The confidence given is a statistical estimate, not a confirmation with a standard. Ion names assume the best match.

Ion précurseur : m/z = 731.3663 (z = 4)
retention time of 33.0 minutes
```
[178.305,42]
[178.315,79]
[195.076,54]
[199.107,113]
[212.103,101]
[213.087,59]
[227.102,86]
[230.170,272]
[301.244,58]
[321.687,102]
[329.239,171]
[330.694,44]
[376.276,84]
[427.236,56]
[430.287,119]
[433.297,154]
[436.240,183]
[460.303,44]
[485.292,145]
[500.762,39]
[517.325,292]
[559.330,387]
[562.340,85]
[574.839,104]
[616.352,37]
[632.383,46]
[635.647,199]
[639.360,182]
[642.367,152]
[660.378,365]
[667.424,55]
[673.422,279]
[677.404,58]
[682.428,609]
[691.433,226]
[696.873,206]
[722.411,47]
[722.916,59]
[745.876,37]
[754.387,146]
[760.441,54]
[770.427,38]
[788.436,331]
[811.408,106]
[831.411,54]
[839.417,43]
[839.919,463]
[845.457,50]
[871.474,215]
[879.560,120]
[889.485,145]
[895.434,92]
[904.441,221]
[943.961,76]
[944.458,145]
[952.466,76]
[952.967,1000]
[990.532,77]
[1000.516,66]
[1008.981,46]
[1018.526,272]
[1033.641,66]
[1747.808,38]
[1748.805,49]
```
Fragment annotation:
376.276 y1
433.297 y2
562.340 y3
460.303 y4²⁺
1033.641 y5
517.325 y5²⁺
574.839 y6²⁺
639.360 y7²⁺
696.873 y8²⁺
754.387 y9²⁺
811.408 y10²⁺
839.919 y11²⁺
904.441 y12²⁺
952.967 y13²⁺
635.647 y13³⁺
329.239 b1
430.287 b2
559.330 b3
660.378 b4
788.436 b5
889.485 b6
1018.526 b7
745.876 y9-NH3²⁺
831.411 y11-NH3²⁺
895.434 y12-H2O²⁺
943.961 y13-H2O²⁺
944.458 y13-NH3²⁺
1008.981 y14-NH3²⁺
642.367 b4-H2O
770.427 b5-H2O
871.474 b6-H2O
1000.516 b7-H2O
301.244 a1
632.383 a4
760.441 a5
990.532 a7
199.107 internal EP-CO
227.102 internal EP
230.170 cleaved tag
Candidate: (tmt)-VTETQTEPEGNDDEDNK(tmt)EGK(tmt) 0.99
Modified residues: a TMT 6/10/11-plex tag on the N-terminus, a TMT 6/10/11-plex tag on K17 and a TMT 6/10/11-plex tag on K20 | Calculated mass: 2921.4347 Da | Error: +0.5 ppm | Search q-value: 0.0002 | Neutral mass: 2921.436 Da | Residues whose order the peaks leave open: none

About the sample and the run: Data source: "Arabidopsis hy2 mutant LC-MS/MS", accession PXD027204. Taxon: Arabidopsis thaliana. The sample: strain: Col-4; material: seedlings; genotype: wild type; medium: half-strength Murashige and Skoog, 1% sucrose, agar; fraction: 5. The protein sample was treated with trypsin for digestion. The instrument was Orbitrap Fusion Lumos, and the fragmentation method was HCD.